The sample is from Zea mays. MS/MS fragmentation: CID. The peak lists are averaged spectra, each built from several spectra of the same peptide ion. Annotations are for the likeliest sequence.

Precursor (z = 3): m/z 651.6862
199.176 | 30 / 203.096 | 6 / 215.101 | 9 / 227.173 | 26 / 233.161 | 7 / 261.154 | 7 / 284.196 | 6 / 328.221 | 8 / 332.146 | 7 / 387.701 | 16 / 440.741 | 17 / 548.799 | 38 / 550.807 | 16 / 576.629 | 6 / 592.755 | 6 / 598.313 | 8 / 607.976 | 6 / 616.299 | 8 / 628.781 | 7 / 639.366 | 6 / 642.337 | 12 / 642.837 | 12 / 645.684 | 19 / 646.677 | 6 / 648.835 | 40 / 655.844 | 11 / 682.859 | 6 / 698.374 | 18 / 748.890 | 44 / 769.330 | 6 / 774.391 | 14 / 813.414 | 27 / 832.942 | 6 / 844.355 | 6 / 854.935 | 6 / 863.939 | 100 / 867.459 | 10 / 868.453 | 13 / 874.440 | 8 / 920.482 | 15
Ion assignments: 199.176 a2 | 215.101 internal-VD | 227.173 b2 | 328.221 b3 | 332.146 internal-TET | 440.741 y7(2+) | 598.313 y10(2+) | 639.366 b6-H2O | 645.684 p-H2O(3+) | 648.835 y11(2+) | 698.374 y12(2+) | 748.890 y13(2+) | 813.414 y14(2+) | 854.935 y15-H2O(2+) | 863.939 y15(2+) | 920.482 y16(2+)
Leading candidate: ILTETVTTVDFSARPFR [near certain]
Modified residues: none | Matched intensity: 61% | Order taken from the database: T8-D10, F11-R17